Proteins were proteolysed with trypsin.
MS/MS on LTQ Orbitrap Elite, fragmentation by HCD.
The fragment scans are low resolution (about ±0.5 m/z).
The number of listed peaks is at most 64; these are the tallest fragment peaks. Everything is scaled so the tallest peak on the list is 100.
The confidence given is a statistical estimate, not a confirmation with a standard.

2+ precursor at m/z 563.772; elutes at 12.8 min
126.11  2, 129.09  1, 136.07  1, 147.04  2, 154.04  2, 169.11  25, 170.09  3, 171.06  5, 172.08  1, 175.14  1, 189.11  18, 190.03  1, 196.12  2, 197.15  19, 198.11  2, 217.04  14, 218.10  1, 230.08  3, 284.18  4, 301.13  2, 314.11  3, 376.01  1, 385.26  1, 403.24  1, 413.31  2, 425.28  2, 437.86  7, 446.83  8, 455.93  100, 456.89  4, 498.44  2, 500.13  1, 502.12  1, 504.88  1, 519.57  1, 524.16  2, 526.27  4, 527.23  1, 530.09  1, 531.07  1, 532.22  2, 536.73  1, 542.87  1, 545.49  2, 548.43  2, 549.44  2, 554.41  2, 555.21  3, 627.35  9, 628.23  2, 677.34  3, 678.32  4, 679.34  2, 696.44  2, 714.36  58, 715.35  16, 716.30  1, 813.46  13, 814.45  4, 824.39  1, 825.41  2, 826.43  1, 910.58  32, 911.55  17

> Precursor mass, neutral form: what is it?
In daltons, 1125.529, from (m/z − 1.00728) × 2.

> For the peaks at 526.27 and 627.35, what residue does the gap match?
Observed difference: 101.08. Matching residue: threonine (T). Residue mass: 101.05.

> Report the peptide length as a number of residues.
10 residues in total.

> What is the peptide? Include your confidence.
SEPVSTTSYR (99%)

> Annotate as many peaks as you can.
455.93  y8 2+
714.36  y6
910.58  y8
189.11  a2
911.55  y8 iso1
715.35  y6 iso1
217.04  b2
813.46  y7
627.35  y5
446.83  y8-H2O 2+
526.27  y4
814.45  y7 iso1
314.11  b3
425.28  y3
413.31  b4
628.23  y5 iso1
527.23  y4 iso1